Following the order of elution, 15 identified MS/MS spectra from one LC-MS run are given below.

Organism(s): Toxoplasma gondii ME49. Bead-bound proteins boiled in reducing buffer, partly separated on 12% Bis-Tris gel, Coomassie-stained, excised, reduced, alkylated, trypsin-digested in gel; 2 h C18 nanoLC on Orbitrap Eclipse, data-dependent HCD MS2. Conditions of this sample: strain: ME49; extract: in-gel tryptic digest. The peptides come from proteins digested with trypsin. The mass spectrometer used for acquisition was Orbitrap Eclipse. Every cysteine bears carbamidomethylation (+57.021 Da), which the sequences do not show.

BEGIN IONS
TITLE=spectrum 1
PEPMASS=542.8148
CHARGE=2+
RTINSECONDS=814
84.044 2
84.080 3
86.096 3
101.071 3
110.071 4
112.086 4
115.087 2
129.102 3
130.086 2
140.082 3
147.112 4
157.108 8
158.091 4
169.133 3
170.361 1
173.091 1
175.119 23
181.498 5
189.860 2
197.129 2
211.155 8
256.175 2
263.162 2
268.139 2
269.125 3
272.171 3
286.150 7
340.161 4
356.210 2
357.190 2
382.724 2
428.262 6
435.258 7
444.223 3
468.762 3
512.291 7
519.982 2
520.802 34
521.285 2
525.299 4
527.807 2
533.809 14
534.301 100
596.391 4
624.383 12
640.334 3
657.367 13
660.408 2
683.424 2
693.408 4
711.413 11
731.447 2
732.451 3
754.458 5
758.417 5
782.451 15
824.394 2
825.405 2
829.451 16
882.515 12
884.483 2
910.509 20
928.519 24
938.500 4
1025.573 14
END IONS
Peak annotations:
| m/z | ion |
|---|---|
| 84.044 | Q-17 immonium |
| 101.071 | Q immonium |
| 112.086 | R-17 immonium |
| 157.108 | y1-18 |
| 158.091 | y1-17 |
| 169.133 | int(PV-28) |
| 173.091 | int(AT) |
| 175.119 | y1 |
| 197.129 | int(PV) |
| 256.175 | b2 |
| 263.162 | b5^2+ |
| 286.150 | y2-17 |
| 356.210 | b7^2+ |
| 357.190 | y3-17 |
| 382.724 | b8-18^2+ |
| 428.262 | b4 |
| 444.223 | y4-17 |
| 533.809 | precursor-18^2+ |
| 534.301 | precursor-17^2+ |
| 596.391 | a6 |
| 624.383 | b6 |
| 657.367 | y6 |
| 683.424 | a7 |
| 693.408 | b7-18 |
| 711.413 | b7 |
| 754.458 | a8 |
| 758.417 | y7 |
| 782.451 | b8 |
| 829.451 | y8 |
| 882.515 | a9 |
| 910.509 | b9 |
| 928.519 | y9 |
First choice: RVATPVSAQR (almost certain, 99%)
Mods: none; Backbone bonds with an ion: 9 of 9; From protein: Uncharacterized protein (TGME49_263320, A0A125YZ15)

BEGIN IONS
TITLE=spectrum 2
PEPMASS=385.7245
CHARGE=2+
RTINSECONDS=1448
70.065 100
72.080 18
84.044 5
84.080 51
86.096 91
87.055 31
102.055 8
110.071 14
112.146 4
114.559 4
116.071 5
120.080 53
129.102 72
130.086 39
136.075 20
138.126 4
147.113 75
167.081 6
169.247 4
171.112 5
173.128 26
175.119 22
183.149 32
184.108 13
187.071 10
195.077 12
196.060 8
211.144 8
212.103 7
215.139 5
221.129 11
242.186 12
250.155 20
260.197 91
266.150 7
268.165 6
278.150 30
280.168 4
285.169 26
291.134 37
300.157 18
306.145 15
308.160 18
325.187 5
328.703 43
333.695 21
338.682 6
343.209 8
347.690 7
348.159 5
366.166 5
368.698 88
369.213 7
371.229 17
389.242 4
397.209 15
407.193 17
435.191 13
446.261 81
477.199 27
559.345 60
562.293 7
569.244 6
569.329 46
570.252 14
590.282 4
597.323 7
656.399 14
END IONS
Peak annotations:
| m/z | ion |
|---|---|
| 70.065 | P immonium |
| 84.044 | E-18 immonium |
| 84.080 | K-17 immonium |
| 86.096 | L/I immonium |
| 87.055 | a1 |
| 102.055 | E immonium |
| 129.102 | y1-18 |
| 130.086 | y1-17 |
| 147.113 | y1 |
| 171.112 | int(IG) |
| 183.149 | int(PI-28) |
| 184.108 | a2 |
| 187.071 | int(GE) |
| 195.077 | b2-17 |
| 211.144 | int(PI) |
| 212.103 | b2 |
| 242.186 | y2-18 |
| 260.197 | y2 |
| 268.165 | int(PIG) |
| 300.157 | int(IGE) |
| 308.160 | b3-17 |
| 325.187 | b3 |
| 328.703 | y6^2+ |
| 371.229 | y3-18 |
| 389.242 | y3 |
| 397.209 | int(PIGE) |
| 446.261 | y4 |
| 559.345 | y5 |
| 656.399 | y6 |
First choice: NPIGELK (almost certain, 99%)
Mods: none; Backbone bonds with an ion: 6 of 6; From protein: FFD and TFG box motifs protein (TGME49_269650, A0A125YUH6)

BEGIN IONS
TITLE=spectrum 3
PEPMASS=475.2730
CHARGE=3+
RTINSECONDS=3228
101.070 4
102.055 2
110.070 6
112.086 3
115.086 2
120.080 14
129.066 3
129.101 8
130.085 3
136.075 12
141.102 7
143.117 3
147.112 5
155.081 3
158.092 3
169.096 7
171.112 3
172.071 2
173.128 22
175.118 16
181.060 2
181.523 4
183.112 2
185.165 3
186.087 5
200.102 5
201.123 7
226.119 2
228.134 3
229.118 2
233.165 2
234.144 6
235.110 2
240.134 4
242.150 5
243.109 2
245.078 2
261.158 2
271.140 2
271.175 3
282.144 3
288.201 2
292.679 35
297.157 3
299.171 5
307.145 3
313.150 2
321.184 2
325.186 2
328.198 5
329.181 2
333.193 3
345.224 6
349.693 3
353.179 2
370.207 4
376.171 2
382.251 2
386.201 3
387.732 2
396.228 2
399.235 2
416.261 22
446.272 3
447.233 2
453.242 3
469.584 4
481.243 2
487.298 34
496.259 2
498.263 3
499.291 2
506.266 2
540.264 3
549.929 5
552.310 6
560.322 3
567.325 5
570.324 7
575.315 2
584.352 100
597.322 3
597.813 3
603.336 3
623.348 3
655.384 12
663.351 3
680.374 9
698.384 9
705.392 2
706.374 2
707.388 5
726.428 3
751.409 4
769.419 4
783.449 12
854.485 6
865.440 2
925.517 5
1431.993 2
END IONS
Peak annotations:
| m/z | ion |
|---|---|
| 101.070 | Q immonium |
| 112.086 | R-17 immonium |
| 129.066 | int(AG) |
| 141.102 | int(AP-28) |
| 143.117 | int(GL-28) |
| 158.092 | y1-17 |
| 169.096 | int(AP) |
| 171.112 | int(GL) |
| 173.128 | a2 |
| 175.118 | y1 |
| 183.112 | b2-18 |
| 186.087 | int(QG) |
| 200.102 | int(AAG) |
| 201.123 | b2 |
| 228.134 | int(VQ) |
| 240.134 | int(AAP) |
| 242.150 | int(GLA) |
| 271.140 | int(AAGA) |
| 271.175 | y2-17 |
| 288.201 | y2 |
| 292.679 | y6^2+ |
| 297.157 | int(GAAP) |
| 299.171 | int(QGL) |
| 328.198 | y7^2+ |
| 329.181 | b3 |
| 345.224 | y3 |
| 370.207 | int(QGLA) |
| 386.201 | b4 |
| 399.235 | y4-17 |
| 416.261 | y4 |
| 487.298 | y5 |
| 499.291 | b5 |
| 552.310 | b6-18 |
| 567.325 | y6-17 |
| 570.324 | b6 |
| 584.352 | y6 |
| 623.348 | b7-18 |
| 655.384 | y7 |
| 680.374 | b8-18 |
| 698.384 | b8 |
| 726.428 | y8 |
| 751.409 | b9-18 |
| 769.419 | b9 |
| 783.449 | y9 |
| 854.485 | y10 |
| 925.517 | y11 |
First choice: TVQGLAAGAAPAAGLR (almost certain, 99%)
Mods: none; Backbone bonds with an ion: 14 of 15; From protein: Cysteine repeat modular protein B (TGRH88_015880, A0A7J6KC99)

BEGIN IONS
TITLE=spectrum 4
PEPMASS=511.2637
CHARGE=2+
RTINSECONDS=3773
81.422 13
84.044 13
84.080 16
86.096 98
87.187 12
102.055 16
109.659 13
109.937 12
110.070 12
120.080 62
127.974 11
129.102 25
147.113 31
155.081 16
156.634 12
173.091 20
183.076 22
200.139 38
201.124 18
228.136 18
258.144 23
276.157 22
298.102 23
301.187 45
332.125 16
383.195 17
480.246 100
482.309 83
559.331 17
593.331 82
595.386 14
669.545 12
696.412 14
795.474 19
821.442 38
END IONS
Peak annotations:
| m/z | ion |
|---|---|
| 84.044 | E-18 immonium |
| 84.080 | K-17 immonium |
| 86.096 | L/I immonium |
| 102.055 | a1 |
| 120.080 | F immonium |
| 129.102 | y1-18 |
| 147.113 | y1 |
| 173.091 | a2 |
| 183.076 | b2-18 |
| 258.144 | y2-18 |
| 276.157 | y2 |
| 298.102 | b3-18 |
| 480.246 | y4 |
| 593.331 | y5 |
| 821.442 | y7 |
First choice: EADLLGFEK (almost certain, 99%)
Mods: none; Backbone bonds with an ion: 5 of 8; From protein: AMP-binding enzyme domain-containing protein (TGME49_310150, A0A125YU48)

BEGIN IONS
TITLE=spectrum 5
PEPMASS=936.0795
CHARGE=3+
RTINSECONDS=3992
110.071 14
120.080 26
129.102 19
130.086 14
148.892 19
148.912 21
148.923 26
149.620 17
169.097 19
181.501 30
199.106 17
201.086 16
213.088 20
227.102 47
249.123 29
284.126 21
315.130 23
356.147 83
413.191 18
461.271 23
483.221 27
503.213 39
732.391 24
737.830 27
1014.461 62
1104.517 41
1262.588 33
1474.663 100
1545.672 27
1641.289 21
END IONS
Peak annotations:
| m/z | ion |
|---|---|
| 120.080 | F immonium |
| 129.102 | y1-18 |
| 130.086 | y1-17 |
| 169.097 | int(PA) |
| 199.106 | int(PE-28) |
| 201.086 | int(AE) |
| 213.088 | int(PD) |
| 227.102 | int(PE) |
| 249.123 | a2 |
| 284.126 | int(DAP) |
| 315.130 | int(AGAD) |
| 356.147 | int(PEE) |
| 461.271 | y4 |
| 483.221 | int(PAAGAD) |
| 503.213 | b4 |
| 732.391 | y7 |
| 737.830 | y15^2+ |
| 1014.461 | y22^2+ |
| 1104.517 | y11 |
| 1262.588 | y13 |
| 1474.663 | y15 |
First choice: EFPEEFPAAGADAPDASGDAEAAEEGKK (highly likely, 90%)
Mods: none; Backbone bonds with an ion: 7 of 27; From protein: Uncharacterized protein (TGME49_320010, A0A125YMQ2)

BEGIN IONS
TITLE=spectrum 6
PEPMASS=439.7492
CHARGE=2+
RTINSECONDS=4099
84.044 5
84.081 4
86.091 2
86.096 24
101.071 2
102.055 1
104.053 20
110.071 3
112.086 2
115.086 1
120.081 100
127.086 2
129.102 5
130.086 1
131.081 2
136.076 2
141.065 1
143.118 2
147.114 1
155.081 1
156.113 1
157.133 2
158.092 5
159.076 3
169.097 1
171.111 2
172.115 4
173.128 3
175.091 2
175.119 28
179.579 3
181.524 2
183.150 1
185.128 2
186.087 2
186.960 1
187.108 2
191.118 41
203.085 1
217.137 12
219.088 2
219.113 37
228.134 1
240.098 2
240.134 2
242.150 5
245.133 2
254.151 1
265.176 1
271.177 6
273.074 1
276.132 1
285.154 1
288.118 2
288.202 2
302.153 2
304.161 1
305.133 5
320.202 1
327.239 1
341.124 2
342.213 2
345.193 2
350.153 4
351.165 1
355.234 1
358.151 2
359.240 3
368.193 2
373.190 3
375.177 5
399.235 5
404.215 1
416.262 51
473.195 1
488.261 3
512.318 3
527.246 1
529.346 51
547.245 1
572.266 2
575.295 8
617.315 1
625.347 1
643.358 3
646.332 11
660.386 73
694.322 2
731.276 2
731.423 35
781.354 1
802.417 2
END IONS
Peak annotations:
| m/z | ion |
|---|---|
| 86.096 | L/I immonium |
| 104.053 | M immonium |
| 112.086 | R-17 immonium |
| 120.081 | F immonium |
| 143.118 | int(LG-28) |
| 157.133 | int(AL-28) |
| 158.092 | y1-17 |
| 171.111 | int(LG) |
| 175.091 | int(AM-28) |
| 175.119 | y1 |
| 185.128 | int(AL) |
| 191.118 | a2 |
| 203.085 | int(AM) |
| 217.137 | int(ML-28) |
| 219.113 | b2 |
| 242.150 | int(LGA) |
| 245.133 | int(ML) |
| 265.176 | y5^2+ |
| 271.177 | y2-17 |
| 288.202 | y2 |
| 302.153 | int(MLG) |
| 342.213 | y3-17 |
| 350.153 | b3 |
| 355.234 | int(LGAL) |
| 359.240 | y3 |
| 373.190 | int(AMLG) |
| 399.235 | y4-17 |
| 416.262 | y4 |
| 512.318 | y5-17 |
| 529.346 | y5 |
| 643.358 | y6-17 |
| 660.386 | y6 |
| 731.423 | y7 |
First choice: FAMLGALR (almost certain, 99%)
Mods: none; Backbone bonds with an ion: 7 of 7; From protein: Leucine rich repeat-containing protein (TGME49_304670, A0A125YYU3)

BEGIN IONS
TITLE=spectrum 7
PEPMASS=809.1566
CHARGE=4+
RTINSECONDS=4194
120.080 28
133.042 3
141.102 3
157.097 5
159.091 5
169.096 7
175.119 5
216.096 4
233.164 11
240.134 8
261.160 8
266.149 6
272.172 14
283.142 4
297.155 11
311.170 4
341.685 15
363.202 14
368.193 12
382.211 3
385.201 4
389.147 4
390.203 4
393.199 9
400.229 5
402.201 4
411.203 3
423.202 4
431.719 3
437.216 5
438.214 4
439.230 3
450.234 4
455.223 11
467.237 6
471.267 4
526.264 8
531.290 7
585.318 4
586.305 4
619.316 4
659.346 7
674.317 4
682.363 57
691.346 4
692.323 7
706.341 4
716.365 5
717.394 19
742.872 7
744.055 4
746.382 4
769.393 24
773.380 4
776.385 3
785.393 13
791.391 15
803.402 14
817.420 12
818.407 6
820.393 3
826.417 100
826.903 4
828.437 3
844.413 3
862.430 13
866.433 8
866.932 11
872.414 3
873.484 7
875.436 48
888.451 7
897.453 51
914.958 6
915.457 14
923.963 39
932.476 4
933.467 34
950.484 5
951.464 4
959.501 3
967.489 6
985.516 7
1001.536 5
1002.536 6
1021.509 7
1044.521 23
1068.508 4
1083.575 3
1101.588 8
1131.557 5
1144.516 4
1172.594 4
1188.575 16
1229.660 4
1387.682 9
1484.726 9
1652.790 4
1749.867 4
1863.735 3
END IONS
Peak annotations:
| m/z | ion |
|---|---|
| 120.080 | F immonium |
| 141.102 | int(AP-28) |
| 169.096 | int(AP) |
| 175.119 | y1 |
| 216.096 | int(SQ) |
| 233.164 | a2 |
| 240.134 | int(AAP) |
| 261.160 | b2 |
| 266.149 | int(PPA) |
| 272.172 | y2 |
| 283.142 | int(PNA) |
| 297.155 | int(PAQ) |
| 311.170 | int(AAPA) |
| 341.685 | y6^2+ |
| 363.202 | int(PPPA) |
| 368.193 | int(PAAQ) |
| 385.201 | y7^2+ |
| 390.203 | b3 |
| 400.229 | y3 |
| 455.223 | int(PAAQS) |
| 471.267 | y4 |
| 531.290 | int(PPPAPA) |
| 674.317 | b6-18 |
| 682.363 | y6 |
| 692.323 | b6 |
| 742.872 | y15^2+ |
| 769.393 | y7 |
| 773.380 | b7-18 |
| 791.391 | b7 |
| 826.417 | y8 |
| 826.903 | y17^2+ |
| 844.413 | b8-18 |
| 862.430 | b8 |
| 866.433 | y18-18^2+ |
| 866.932 | y18-18^2+ M+1 |
| 875.436 | y18^2+ |
| 897.453 | y9 |
| 914.958 | y19-18^2+ |
| 915.457 | b9-18 |
| 923.963 | y19^2+ |
| 933.467 | b9 |
| 1044.521 | y10 |
| 1131.557 | y11 |
| 1172.594 | b12 |
| 1188.575 | y12 |
| 1387.682 | b14 |
| 1484.726 | b15 |
| 1749.867 | b18 |
First choice: FLESSQVAAPAAQSPPPAPAQGSFAGSPNAQPR (almost certain, 99%)
Mods: none; Backbone bonds with an ion: 22 of 32; From protein: Dihydrolipoamide acetyltransferase component of pyruvate dehydrogenase complex (TGRH88_007270, A0A7J6KDQ1)

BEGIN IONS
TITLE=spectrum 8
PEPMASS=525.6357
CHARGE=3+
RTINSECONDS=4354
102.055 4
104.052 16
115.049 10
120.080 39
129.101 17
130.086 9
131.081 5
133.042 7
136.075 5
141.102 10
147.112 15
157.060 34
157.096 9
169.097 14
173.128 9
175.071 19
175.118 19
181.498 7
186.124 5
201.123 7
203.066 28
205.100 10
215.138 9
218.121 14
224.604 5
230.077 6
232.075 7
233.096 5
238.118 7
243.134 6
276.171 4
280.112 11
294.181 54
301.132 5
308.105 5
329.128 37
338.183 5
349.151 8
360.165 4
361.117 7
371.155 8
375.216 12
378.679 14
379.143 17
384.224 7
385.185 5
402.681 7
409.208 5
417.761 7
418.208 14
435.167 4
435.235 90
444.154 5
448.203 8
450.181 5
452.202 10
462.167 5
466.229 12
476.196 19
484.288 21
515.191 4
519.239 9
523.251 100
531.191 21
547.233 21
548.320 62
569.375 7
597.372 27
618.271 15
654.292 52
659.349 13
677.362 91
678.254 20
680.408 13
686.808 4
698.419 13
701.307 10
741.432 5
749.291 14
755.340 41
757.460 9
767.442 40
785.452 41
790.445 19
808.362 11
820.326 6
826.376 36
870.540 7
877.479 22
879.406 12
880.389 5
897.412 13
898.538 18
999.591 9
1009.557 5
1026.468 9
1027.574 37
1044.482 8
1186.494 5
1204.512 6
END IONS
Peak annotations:
| m/z | ion |
|---|---|
| 102.055 | E immonium |
| 120.080 | b2-17^2+ |
| 136.075 | Y immonium |
| 175.118 | y1 |
| 218.121 | y3^2+ |
| 338.183 | y2 |
| 384.224 | b7-18^2+ |
| 418.208 | y3-17 |
| 435.235 | y3 |
| 484.288 | b4 |
| 548.320 | y4 |
| 569.375 | a5 |
| 597.372 | b5 |
| 659.349 | y5-18 |
| 677.362 | y5 |
| 680.408 | b6-18 |
| 698.419 | b6 |
| 757.460 | a7 |
| 767.442 | b7-18 |
| 785.452 | b7 |
| 790.445 | y6 |
| 870.540 | a8 |
| 877.479 | y7 |
| 898.538 | b8 |
| 1027.574 | b9 |
First choice: VREVLTSLELPYR (almost certain, 99%)
Mods: none; Backbone bonds with an ion: 9 of 12; From protein: Glutathione s-transferase, n-terminal domain containing protein (TGME49_306030, A0A125YIG5)

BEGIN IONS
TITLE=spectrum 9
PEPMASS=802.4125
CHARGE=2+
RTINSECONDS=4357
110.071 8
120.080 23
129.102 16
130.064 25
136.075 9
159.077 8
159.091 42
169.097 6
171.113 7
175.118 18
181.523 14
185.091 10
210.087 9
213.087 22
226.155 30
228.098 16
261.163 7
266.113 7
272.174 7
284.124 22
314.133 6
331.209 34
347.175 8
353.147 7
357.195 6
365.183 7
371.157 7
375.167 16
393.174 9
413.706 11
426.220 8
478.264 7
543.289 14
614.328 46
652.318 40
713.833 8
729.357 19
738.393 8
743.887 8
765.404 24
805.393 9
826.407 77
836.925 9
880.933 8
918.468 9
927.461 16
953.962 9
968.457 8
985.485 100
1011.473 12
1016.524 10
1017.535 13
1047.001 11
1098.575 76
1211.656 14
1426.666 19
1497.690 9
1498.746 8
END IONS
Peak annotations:
| m/z | ion |
|---|---|
| 110.071 | H immonium |
| 120.080 | F immonium |
| 136.075 | Y immonium |
| 159.077 | b2 |
| 175.118 | y1 |
| 228.098 | b3-18 |
| 365.183 | a4 |
| 375.167 | b4-18 |
| 393.174 | b4 |
| 426.220 | y3 |
| 652.318 | y5 |
| 765.404 | y6 |
| 968.457 | y8-17 |
| 985.485 | y8 |
| 1098.575 | y9 |
| 1211.656 | y10 |
First choice: ASSFILGYLPEHNR (almost certain, 99%)
Mods: none; Backbone bonds with an ion: 8 of 13; From protein: Beta'-coat protein (TGME49_235020, S8GEA9)

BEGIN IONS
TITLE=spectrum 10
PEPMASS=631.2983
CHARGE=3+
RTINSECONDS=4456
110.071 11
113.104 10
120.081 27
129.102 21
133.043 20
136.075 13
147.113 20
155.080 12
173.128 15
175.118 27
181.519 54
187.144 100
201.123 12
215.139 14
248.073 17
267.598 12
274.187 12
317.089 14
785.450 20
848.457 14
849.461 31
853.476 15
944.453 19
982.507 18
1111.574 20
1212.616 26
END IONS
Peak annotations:
| m/z | ion |
|---|---|
| 110.071 | H immonium |
| 129.102 | y1-18 |
| 133.043 | C(cam) immonium |
| 147.113 | y1 |
| 187.144 | y3^2+ |
| 215.139 | b2 |
| 853.476 | y7 |
| 982.507 | y8 |
| 1111.574 | y9 |
| 1212.616 | y10 |
First choice: TLCSSMTEEDIDHLIK (highly likely, 90%)
Mods: only the fixed ones; Backbone bonds with an ion: 7 of 15; From protein: Calmodulin (TGME49_305050, A0A125YT26)

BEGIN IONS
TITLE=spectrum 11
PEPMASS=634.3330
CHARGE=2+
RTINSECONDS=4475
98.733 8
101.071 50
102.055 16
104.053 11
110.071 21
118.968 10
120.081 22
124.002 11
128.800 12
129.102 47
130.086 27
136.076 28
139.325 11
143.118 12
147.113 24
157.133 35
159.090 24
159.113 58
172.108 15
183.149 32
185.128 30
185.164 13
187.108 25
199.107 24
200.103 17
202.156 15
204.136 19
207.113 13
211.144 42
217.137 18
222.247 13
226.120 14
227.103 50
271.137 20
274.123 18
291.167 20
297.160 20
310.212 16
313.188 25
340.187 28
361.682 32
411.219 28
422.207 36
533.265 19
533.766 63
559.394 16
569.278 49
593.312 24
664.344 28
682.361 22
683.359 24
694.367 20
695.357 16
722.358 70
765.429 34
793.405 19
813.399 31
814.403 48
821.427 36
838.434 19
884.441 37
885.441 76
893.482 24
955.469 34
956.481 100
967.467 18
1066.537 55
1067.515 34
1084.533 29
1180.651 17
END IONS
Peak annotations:
| m/z | ion |
|---|---|
| 101.071 | Q immonium |
| 104.053 | M immonium |
| 120.081 | F immonium |
| 129.102 | y1-18 |
| 130.086 | y1-17 |
| 147.113 | y1 |
| 157.133 | a2 |
| 185.128 | b2 |
| 274.123 | int(AAM) |
| 291.167 | y3 |
| 313.188 | b3 |
| 422.207 | y4 |
| 533.265 | y10-18^2+ |
| 533.766 | y10-17^2+ |
| 569.278 | y5 |
| 664.344 | y6-18 |
| 682.361 | y6 |
| 813.399 | y7 |
| 884.441 | y8 |
| 955.469 | y9 |
First choice: LAQAAMLFMGSK (almost certain, 99%)
Mods: none; Backbone bonds with an ion: 9 of 11; From protein: Calcium-dependent protein kinase 1 (CDPK3, A0A125YQG4)

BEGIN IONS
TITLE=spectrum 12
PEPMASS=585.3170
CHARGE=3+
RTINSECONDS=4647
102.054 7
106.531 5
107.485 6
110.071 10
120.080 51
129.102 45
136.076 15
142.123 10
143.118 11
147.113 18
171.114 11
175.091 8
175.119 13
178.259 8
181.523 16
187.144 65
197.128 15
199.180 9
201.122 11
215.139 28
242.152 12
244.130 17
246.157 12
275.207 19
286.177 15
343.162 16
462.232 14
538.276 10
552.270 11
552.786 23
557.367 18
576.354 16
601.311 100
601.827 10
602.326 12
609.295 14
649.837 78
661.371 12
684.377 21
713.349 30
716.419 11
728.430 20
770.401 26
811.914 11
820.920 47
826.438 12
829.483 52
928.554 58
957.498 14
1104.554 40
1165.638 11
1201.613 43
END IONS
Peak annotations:
| m/z | ion |
|---|---|
| 110.071 | H immonium |
| 120.080 | F immonium |
| 143.118 | int(AV-28) |
| 171.114 | int(AV) |
| 175.119 | y1 |
| 187.144 | a2 |
| 197.128 | b2-18 |
| 215.139 | b2 |
| 242.152 | int(AVA) |
| 286.177 | b3 |
| 552.786 | y10^2+ |
| 601.311 | y11^2+ |
| 649.837 | y12^2+ |
| 770.401 | y15^2+ |
| 1104.554 | y10 |
| 1201.613 | y11 |
First choice: TIAVAPPPFSSFAVHGR (highly likely, 90%)
Mods: none; Backbone bonds with an ion: 6 of 16; From protein: Uncharacterized protein (TGME49_258970, S8F418)

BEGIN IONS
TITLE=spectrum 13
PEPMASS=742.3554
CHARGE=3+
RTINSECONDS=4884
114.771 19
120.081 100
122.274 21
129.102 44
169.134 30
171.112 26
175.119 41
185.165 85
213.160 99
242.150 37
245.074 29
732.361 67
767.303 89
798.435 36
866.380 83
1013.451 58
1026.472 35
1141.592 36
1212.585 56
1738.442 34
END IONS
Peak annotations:
| m/z | ion |
|---|---|
| 120.081 | F immonium |
| 129.102 | y1-18 |
| 767.303 | y6 |
| 798.435 | b7 |
| 866.380 | y7 |
| 1013.451 | y8 |
| 1141.592 | b10 |
First choice: KIVVDENIDDAFVCEMAEK (highly likely, 90%)
Mods: only the fixed ones; Backbone bonds with an ion: 5 of 18; From protein: ATPase, AAA family protein (TGME49_234420, A0A125YNK2)

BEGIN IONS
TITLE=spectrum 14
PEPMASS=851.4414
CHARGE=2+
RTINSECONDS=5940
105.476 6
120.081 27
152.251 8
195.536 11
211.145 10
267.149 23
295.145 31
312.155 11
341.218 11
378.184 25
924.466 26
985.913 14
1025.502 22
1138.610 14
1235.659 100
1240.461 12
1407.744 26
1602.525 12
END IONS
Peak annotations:
| m/z | ion |
|---|---|
| 120.081 | F immonium |
| 211.145 | int(PL) |
| 267.149 | a2 |
| 295.145 | b2 |
| 378.184 | b3-18 |
| 924.466 | y8 |
| 1025.502 | y9 |
| 1138.610 | y10 |
| 1235.659 | y11 |
| 1407.744 | y13 |
First choice: FFTAPLTTAFLDTEK (highly likely, 90%)
Mods: none; Backbone bonds with an ion: 5 of 14; From protein: Uncharacterized protein (TGME49_209490, S8F8V2)

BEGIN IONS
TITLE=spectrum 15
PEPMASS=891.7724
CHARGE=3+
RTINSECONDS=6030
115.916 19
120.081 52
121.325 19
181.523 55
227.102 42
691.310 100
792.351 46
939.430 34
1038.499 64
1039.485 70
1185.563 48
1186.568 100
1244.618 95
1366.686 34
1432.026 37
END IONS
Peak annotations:
| m/z | ion |
|---|---|
| 120.081 | F immonium |
| 227.102 | int(PE) |
| 691.310 | y6 |
| 792.351 | y7 |
| 939.430 | b8 |
| 1038.499 | b9 |
| 1185.563 | b10 |
| 1244.618 | y11 |
First choice: LM[Oxidation]IHESPDVFIMPELLTPATCDK (highly likely, 90%)
Mods: oxidation on M2; Backbone bonds with an ion: 6 of 22; From protein: Oxidoreductase, 2OG-Fe(II) oxygenase family protein (TGME49_290920, S8G8I7)